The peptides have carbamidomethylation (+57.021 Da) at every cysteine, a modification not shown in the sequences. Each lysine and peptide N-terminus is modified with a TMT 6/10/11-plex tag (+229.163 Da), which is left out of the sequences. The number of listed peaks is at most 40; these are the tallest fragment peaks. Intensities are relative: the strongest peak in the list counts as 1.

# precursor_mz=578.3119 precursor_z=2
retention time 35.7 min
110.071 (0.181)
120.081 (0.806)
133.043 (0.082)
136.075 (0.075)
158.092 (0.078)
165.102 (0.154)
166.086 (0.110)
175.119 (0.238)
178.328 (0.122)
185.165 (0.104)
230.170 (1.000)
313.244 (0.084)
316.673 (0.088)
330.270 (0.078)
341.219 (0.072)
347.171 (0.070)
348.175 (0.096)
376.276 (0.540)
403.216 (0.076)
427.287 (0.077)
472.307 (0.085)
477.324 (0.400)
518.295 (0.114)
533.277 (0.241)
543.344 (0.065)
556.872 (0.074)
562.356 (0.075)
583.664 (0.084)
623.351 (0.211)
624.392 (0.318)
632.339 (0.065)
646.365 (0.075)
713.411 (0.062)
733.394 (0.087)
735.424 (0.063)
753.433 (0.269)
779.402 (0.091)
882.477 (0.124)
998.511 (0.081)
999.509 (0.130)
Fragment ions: 175.119 is y1 +R; 623.351 is y5; 533.277 is b3 +STD; 646.365 is b4 +I; 733.394 is b5 +S; 158.092 is y1-NH3; 120.081 is imm(F); 230.170 is tag ion
Top candidate: STDISTFR - high, 98%
Elemental formula: C47[13C]4H83N12[15N]O17 | Calculated mass: 1154.6134 Da | Precursor error: -3.6 ppm | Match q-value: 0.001 | Source protein: GH3 domain-containing protein (GHDC, Q8N2G8) | Residues: 87-94 | Organism: Homo sapiens | Order taken from the database: S1-D3, T6-F7

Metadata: The sample comes from Homo sapiens. Sample details: material: cultured cells. Proteolysis was carried out with trypsin. Precursors were fragmented using HCD; instrument: Orbitrap Fusion Lumos.